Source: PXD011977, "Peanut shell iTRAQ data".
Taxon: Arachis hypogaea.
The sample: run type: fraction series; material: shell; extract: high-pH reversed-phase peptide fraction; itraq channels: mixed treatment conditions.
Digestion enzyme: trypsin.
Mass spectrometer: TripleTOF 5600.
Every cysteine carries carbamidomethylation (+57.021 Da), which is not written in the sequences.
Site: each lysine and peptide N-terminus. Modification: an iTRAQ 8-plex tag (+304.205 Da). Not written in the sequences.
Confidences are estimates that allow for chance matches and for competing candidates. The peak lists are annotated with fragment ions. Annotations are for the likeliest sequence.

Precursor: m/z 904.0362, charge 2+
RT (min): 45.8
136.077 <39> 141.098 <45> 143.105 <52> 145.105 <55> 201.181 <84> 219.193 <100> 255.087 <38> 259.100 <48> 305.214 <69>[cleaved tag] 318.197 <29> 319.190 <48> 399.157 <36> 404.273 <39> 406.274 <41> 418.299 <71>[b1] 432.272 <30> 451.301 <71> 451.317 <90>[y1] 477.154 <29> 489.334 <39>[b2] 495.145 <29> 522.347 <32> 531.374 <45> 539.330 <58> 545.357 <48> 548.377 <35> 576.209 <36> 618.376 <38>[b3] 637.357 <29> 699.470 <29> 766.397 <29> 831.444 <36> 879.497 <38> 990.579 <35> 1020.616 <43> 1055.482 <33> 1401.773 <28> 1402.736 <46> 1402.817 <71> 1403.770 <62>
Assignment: LAEGLGILGEVK (probable, 90%)
Mods: only the fixed ones | Monoisotopic mass: 1806.1076 Da | Explained intensity: 17% | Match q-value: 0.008 | Organism: Arachis hypogaea | Measured neutral mass: 1806.058 Da | Order not fixed by the main ion series: G4-V11